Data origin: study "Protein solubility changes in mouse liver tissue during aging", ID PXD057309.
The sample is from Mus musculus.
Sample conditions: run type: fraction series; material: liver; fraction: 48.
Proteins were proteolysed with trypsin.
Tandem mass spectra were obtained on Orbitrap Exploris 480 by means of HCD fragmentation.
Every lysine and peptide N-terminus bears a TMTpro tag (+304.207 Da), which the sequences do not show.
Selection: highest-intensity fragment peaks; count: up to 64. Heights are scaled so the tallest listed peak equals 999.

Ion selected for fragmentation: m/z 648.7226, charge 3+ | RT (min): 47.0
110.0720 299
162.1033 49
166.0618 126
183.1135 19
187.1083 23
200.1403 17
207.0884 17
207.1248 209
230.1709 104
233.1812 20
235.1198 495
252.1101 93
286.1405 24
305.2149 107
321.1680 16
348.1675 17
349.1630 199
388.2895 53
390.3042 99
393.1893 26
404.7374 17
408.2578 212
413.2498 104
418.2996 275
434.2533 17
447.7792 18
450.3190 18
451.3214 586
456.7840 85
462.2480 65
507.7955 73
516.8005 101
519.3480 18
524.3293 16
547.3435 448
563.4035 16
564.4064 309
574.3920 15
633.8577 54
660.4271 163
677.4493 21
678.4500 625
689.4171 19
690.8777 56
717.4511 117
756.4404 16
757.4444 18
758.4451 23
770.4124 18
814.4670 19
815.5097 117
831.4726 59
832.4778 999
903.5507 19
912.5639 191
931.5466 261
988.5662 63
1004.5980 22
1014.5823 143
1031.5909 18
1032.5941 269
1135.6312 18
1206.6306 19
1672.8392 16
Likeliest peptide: IELGDVTPHNIK (99%)
Modifications: only the fixed ones | Precursor error: +6.3 ppm | Intensity explained: 85% | Protein's organism: Mus musculus | Order taken from the database: none
Peak labels: 110.0720 [imm(H)]; 207.1248 [int. PH-CO]; 235.1198 [int. PH]; 252.1101 [int. HN]; 286.1405 [int. LGD]; 305.2149 [whole tag]; 349.1630 [int. PHN]; 390.3042 [a1+]; 408.2578 [y4++]; 418.2996 [b1+]; 451.3214 [y1+]; 456.7840 [y5++]; 462.2480 [int. PHNI]; 519.3480 [a2+]; 547.3435 [b2+]; 564.4064 [y2+]; 633.8577 [b9++]; 660.4271 [b3+]; 678.4500 [y3+]; 690.8777 [b10++]; 717.4511 [b4+]; 814.4670 [b5-H2O+]; 815.5097 [y4+]; 832.4778 [b5+]; 903.5507 [a6+]; 912.5639 [y5+]; 931.5466 [b6+]; 1004.5980 [a7+]; 1014.5823 [b7-H2O+]; 1032.5941 [b7+]